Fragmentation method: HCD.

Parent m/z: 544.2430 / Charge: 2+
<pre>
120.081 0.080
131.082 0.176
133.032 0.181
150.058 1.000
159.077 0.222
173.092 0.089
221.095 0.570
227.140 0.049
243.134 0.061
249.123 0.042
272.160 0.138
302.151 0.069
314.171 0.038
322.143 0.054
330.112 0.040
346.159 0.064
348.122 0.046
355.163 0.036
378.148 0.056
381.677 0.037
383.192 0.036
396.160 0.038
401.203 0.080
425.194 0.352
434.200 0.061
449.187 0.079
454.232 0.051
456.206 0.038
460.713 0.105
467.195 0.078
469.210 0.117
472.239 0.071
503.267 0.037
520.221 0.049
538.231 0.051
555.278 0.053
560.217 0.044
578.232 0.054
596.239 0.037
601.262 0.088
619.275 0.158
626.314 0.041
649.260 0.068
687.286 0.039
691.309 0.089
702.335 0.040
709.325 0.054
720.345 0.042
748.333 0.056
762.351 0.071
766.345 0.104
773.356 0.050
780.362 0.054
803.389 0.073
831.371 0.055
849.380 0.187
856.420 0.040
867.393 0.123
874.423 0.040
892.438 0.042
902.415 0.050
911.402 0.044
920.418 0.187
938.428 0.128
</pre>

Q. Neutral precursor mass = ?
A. 1086.471 Da, found by subtracting 1.00728 from the m/z and multiplying the difference by 2.

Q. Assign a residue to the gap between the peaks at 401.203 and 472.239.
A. The gap amounts to 71.036; the matching residue is alanine (A) at residue mass 71.037.

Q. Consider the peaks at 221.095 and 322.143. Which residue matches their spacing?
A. The difference is 101.048, which corresponds to threonine (T), residue mass 101.048.

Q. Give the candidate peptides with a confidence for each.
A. SALEAM(ox)FTAM
Match probability: 99%

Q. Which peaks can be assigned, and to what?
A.
120.08,immonium F
131.08,a2+
150.06,y1+
159.08,b2+
173.09,internal TA
221.10,y2+
243.13,internal LE
249.12,internal FT
272.16,b3+
314.17,internal ALE
322.14,y3+
330.11,internal EAM(ox)-H2O
348.12,internal EAM(ox)
378.15,internal M(ox)FT-H2O
383.19,b4-H2O+
396.16,internal M(ox)FT
401.20,b4+
454.23,b5-H2O+
467.20,internal AM(ox)FT
469.21,y4+
472.24,b5+
555.28,b6-CH4SO+
601.26,b6-H2O+
619.28,b6+
687.29,y6+
748.33,b7-H2O+
766.35,b7+
803.39,b8-CH4SO+
849.38,b8-H2O+
867.39,b8+
911.40,y8-H2O+
920.42,b9-H2O+
938.43,b9+

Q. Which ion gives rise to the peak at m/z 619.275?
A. m/z 619.275 is identified as b6+, representing the first 6 residues (SALEAM), charge 1+.

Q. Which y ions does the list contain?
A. y1, y2, y3, y4 and y6.

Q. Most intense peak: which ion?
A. At m/z 150.058 the ion is y1+, which denotes the last residue (M), charge 1+.